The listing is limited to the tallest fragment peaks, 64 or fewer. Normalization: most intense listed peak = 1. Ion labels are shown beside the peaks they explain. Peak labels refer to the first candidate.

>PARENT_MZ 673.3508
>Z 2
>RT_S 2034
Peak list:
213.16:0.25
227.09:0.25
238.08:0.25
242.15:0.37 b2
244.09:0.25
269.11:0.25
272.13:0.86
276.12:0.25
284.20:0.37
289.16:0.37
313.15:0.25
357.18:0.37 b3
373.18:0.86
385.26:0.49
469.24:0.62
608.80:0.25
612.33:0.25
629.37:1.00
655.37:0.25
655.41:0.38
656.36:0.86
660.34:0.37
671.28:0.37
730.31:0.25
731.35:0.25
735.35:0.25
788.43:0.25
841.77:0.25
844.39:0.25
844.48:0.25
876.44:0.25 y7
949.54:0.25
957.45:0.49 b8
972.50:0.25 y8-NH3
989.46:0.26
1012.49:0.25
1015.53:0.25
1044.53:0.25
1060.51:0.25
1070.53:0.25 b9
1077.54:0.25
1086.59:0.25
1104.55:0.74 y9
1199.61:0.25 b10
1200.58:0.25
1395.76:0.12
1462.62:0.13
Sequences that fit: {"LQDLTDRDLEK": "almost certain, 98%"}
Formula: C56H96N16O22 | Matched intensity: 18% | Backbone bonds with an ion: 6 of 10 | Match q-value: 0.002 | Precursor neutral mass: 1344.687 Da

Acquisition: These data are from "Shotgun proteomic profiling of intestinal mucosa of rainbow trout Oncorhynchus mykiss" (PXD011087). The material is from Oncorhynchus mykiss. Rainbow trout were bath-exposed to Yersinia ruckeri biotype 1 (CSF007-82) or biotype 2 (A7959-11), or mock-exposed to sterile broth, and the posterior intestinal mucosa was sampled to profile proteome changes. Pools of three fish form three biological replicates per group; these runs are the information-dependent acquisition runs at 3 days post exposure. The sample: material: posterior intestinal mucosa; treatment: Yersinia ruckeri biotype 2 (A7959-11) bath exposure; time: 3 days post exposure; extract: FASP tryptic digest. Digested with trypsin. Acquired on TripleTOF 5600.